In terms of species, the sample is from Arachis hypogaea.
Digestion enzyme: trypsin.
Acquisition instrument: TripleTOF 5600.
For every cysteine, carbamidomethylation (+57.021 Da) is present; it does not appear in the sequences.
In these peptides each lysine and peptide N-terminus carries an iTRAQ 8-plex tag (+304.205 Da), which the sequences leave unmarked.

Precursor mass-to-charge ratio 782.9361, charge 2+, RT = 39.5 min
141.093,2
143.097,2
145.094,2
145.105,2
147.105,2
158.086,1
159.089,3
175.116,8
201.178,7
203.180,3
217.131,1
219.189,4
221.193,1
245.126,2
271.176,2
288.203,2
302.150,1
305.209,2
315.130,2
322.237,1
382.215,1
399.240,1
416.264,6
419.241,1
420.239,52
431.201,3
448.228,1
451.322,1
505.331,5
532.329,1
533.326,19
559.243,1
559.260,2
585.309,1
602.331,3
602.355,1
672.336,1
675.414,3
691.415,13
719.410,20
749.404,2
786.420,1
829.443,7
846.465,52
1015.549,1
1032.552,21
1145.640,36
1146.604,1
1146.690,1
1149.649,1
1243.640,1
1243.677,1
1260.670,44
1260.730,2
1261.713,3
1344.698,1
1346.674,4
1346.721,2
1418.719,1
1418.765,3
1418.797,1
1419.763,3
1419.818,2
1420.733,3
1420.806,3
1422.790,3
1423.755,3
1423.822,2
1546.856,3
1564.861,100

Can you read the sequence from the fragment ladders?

Precursor neutral mass is 1563.858 Da (m/z 782.9361, charge state 2+).

y ladder as read from the C-terminus, with water plus a proton (19.018) as the base:
y1 175.116: +156.098 = R
y2 288.203: +113.087 = L/I
y3 416.264: +128.061 = Q
y(n) 602.331: +186.067 = possibly W, or A + D, or E + G (order not shown)
y(n) 749.404: +147.073 = F
y(n) 846.465: +97.061 = P
y(n) 1032.552: +186.087 = W
y(n) 1145.640: +113.088 = L/I
The gap from the last y ion to the whole peptide (MH+) is 419.22, which corresponds to D with the terminal +304.21

b ions in order from the N-terminus, measured from a proton (1.007):
b1 420.239: +419.232 = D with the terminal +304.21
b2 533.326: +113.087 = L/I
b3 719.410: +186.084 = W

Partial sequence: DLWPF[gap 186.067]QLR. L is written for L/I.

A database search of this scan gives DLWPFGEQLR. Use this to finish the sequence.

186.067 Da is GE, whose residues add up to 186.064.
Peptide mass: 1563.835 Da (calculated).

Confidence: 0.99
Assigned peaks: precursor (1564.861), y7 (846.465), b1 (420.239), y9 (1145.640), y8 (1032.552), b3 (719.410), b2 (533.326), a3 (691.415), y1 (175.116), y3 (416.264), a2 (505.331), y5 (602.331), int(GEQ) (315.130), y6 (749.404), y2-NH3 (271.176), y2 (288.203), int(PFG) (302.150), int(PFGEQL) (672.336), y3-NH3 (399.240), y5-NH3 (585.309)